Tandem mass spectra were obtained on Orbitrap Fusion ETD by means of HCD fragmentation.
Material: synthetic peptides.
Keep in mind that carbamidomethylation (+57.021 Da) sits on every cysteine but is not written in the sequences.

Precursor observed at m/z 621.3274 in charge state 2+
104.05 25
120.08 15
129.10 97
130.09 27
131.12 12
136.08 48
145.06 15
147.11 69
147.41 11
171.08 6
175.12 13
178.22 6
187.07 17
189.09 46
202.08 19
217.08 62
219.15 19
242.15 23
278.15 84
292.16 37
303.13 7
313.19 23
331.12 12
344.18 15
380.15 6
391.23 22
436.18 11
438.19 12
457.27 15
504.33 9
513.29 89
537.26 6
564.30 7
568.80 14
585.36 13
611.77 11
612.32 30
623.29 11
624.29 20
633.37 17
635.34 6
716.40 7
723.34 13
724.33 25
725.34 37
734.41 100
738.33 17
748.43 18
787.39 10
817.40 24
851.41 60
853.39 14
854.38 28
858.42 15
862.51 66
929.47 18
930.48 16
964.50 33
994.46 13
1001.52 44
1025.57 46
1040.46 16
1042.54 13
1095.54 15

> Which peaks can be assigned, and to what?
147.11 [y1 +K], 278.15 [y2 +M], 391.23 [y3 +I], 633.37 [y5 +EI], 734.41 [y6 +T], 862.51 [y7 +K], 1025.57 [y8 +Y], 513.29 [y8^2], 217.08 [b2 +SE], 380.15 [b3 +Y], 738.33 [b6 +KTE], 851.41 [b7 +I], 964.50 [b8 +I], 1095.54 [b9 +M], 129.10 [y1-H2O], 130.09 [y1-NH3], 716.40 [y6-H2O], 568.80 [y9-H2O^2], 189.09 [a2], 612.32 [precursor-H2O^2], 292.16 [internal YK], 344.18 [internal TEI], 457.27 [internal TEII], 104.05 [M immonium], 136.08 [Y immonium]

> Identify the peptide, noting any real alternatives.
SEYKTEIIMK, probability 0.99

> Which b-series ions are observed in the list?
b2, b3, b6, b7, b8 and b9.

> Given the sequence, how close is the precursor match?
We calculate m/z 621.3259, so the error is +2.4 ppm.

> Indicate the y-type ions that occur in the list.
y1, y2, y3, y5, y6, y7 and y8.